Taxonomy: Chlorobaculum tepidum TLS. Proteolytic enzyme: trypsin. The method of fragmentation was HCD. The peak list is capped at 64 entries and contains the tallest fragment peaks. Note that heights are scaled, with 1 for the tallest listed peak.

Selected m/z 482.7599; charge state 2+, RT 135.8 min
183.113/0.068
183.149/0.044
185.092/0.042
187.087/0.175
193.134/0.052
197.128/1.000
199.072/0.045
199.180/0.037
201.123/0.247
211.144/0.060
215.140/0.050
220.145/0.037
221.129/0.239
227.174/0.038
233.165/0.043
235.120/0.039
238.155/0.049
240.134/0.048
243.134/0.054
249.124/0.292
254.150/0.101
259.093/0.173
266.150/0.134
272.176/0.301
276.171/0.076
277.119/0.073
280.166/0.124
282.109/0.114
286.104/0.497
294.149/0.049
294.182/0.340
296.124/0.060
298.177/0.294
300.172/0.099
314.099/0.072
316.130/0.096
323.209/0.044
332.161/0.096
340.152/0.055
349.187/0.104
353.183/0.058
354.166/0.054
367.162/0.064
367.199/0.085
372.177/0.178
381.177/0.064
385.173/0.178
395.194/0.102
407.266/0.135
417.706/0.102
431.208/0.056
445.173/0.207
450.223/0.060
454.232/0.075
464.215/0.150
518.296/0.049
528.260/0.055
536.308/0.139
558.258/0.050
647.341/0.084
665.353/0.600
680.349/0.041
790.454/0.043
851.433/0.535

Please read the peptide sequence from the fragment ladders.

The neutral mass calculated from the precursor m/z 482.7599 and charge 2+ is 963.505 Da.

The y series goes from the C-terminus, and its starting value is water plus a proton (19.018):
y2 294.182: +275.164 = perhaps F + K (order unknown)
y3 407.266: +113.084 = L/I
y4 536.308: +129.042 = E
y5 665.353: +129.045 = E
y6 851.433: +186.080 = W
Between the last y ion and the whole peptide (MH+): 113.08 = L/I

The b ions, taken from the N-terminus, build up from a proton (1.007):
b2 300.172: +299.165 = perhaps L/I + W (order unknown)
b4 558.258: +258.086 = maybe E + E
Last b -> MH+ - H2O (whole peptide): 388.24 = an unread stretch

Sequence with mass gaps: LWEEL[275.164 Da]. L stands for leucine or isoleucine, which have the same mass.

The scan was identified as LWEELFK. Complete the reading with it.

275.164: FK, 275.163 by calculation
The whole peptide comes to 963.507 Da, against 963.505 measured.

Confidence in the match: confident
Labelled peaks:
294.182 y_2+
407.266 y_3+
536.308 y_4+
665.353 y_5+
851.433 y_6+
300.172 b_2+
558.258 b_4+
276.171 y_2-H2O+
518.296 y_4-H2O+
647.341 y_5-H2O+
417.706 y_6-NH3++
272.176 a_2+
354.166 internal EEL-H2O
372.177 internal EEL
445.173 internal WEE